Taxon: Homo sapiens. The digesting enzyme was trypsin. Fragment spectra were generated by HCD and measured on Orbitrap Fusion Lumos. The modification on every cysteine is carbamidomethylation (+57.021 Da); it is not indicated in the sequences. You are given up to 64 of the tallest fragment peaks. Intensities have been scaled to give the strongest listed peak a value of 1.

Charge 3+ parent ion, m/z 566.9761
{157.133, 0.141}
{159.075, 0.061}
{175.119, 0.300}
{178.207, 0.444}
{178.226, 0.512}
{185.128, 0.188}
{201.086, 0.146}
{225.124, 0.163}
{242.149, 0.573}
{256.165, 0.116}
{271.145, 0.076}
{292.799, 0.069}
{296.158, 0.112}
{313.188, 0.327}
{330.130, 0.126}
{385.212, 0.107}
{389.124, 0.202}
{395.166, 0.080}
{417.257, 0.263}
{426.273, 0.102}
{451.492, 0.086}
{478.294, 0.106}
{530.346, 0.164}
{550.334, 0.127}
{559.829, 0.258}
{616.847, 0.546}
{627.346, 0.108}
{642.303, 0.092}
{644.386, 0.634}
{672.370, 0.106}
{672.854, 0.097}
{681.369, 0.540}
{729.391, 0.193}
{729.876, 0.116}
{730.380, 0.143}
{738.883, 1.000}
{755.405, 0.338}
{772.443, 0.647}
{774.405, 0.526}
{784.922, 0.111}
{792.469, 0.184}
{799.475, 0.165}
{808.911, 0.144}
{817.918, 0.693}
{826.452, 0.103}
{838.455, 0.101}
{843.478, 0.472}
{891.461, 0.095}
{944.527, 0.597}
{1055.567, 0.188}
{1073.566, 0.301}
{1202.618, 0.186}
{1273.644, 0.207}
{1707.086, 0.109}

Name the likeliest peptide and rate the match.
IQALAEETAQNLK[GG]R
Est. probability: 99%
Alternatives: -

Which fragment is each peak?
772.443: y5
644.386: y4
944.527: y7
242.149: b2
843.478: y6
755.405: b7
313.188: b3
1073.566: y8
175.119: y1
417.257: y2
1273.644: y10
729.391: y12^2
185.128: int. AL
1055.567: y8-18
1202.618: y9
530.346: y3
225.124: b2-17
201.086: int. AE
157.133: int. AL-28
330.130: int. AEE
256.165: int. ALA
296.158: b3-17
627.346: y4-17
826.452: y6-17
426.273: b4

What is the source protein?
Exocyst complex component 8 (EXOC8, Q8IYI6), residues 48 to 61.

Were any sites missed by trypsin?
No site was missed.

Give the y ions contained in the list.
y1, y2, y3, y4, y5, y6, y7, y8, y9, y10 and y12.

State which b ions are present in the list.
b2, b3, b4 and b7.